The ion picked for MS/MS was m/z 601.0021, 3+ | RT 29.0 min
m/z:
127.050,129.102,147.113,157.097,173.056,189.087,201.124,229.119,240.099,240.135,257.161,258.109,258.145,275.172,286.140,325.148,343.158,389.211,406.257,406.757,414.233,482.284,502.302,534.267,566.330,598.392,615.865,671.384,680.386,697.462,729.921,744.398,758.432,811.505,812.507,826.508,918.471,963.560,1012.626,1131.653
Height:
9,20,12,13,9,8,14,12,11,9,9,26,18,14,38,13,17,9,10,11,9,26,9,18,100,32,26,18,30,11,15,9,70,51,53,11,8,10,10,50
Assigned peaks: 566.33 y10^2, 758.43 y14^2, 1131.65 y10, 286.14 b3, 598.39 y5, 680.39 y12^2, 615.87 y11^2, 482.28 y8^2, 129.10 y1-18, 671.38 y12-18^2, 258.15 a3, 534.27 int(PAHEV), 343.16 b4, 729.92 y13^2, 275.17 y2, 201.12 int(DL-28), 157.10 int(GV), 325.15 b4-18, 147.11 y1, 229.12 int(DL), 697.46 y6, 826.51 y7, 963.56 y8, 257.16 y2-18, 173.06 b2
Matches:
#1 GDLGVEVPAHEVPLIQK, confident
Modified residues: none
Calculated mass: 1799.9781 Da
Mass error: +3.5 ppm
Source protein: Pyruvate kinase (Celly_1256, F0RGQ5)
Position in protein: 247-263
Organism: Cellulophaga lytica
Neutral mass: 1799.984 Da

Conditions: The study's record names Cellulophaga lytica and Pseudosulfitobacter pseudonitzschiae. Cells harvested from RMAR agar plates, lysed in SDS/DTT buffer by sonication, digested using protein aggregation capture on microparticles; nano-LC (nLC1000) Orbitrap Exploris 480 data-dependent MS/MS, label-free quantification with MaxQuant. Experimental condition: material: cells from agar colonies; medium: RMAR agar (1.2% agar). Protein digestion was performed with trypsin. Acquired on Orbitrap Exploris 480 with HCD.